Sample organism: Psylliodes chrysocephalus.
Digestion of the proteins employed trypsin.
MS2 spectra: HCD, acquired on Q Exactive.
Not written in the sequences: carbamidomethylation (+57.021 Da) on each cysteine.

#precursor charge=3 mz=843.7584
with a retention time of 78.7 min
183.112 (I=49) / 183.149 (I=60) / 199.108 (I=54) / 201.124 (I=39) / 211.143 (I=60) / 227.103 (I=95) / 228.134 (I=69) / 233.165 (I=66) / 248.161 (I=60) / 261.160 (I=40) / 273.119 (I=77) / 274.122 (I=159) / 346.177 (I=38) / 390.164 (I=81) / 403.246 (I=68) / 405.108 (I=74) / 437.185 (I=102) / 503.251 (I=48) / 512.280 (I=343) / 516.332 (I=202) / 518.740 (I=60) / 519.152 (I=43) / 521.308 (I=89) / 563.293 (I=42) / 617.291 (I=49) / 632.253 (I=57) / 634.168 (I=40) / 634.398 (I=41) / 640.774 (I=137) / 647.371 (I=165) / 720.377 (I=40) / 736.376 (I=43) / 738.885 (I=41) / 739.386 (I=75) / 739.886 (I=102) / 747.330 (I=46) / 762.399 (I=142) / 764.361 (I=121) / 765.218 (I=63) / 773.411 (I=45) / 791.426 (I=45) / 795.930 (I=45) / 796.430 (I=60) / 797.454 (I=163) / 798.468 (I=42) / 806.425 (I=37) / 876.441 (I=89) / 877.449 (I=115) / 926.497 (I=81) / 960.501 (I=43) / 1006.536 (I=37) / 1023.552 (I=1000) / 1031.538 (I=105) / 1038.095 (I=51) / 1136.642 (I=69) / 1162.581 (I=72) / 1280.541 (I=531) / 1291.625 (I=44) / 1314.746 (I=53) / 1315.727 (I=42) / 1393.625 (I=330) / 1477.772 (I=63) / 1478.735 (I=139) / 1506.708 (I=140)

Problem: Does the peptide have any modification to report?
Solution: The answer is no.

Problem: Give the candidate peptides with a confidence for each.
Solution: RVFIMDNCEDLIPEYLNFIK
ID confidence: 99%
Alternative assignments: n/a

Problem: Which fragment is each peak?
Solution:
521.308 y4
261.160 y4++
634.398 y5
797.454 y6
926.497 y7
1023.552 y8
512.280 y8++
1136.642 y9
403.246 b3
516.332 b4
647.371 b5
762.399 b6
876.441 b7
518.740 b8++
1280.541 b10
640.774 b10++
1393.625 b11
1506.708 b12
738.885 y12-NH3++
183.149 int. IP-CO
199.108 int. PE-CO
211.143 int. IP
227.103 int. PE
228.134 int. LN
390.164 int. PEY
405.108 int. CED
503.251 int. IPEY
519.152 int. DNCE
617.291 int. PEYLN
764.361 int. PEYLNF

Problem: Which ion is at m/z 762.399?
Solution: m/z 762.399 is identified as b6, representing the first 6 residues (RVFIMD), charge 1+.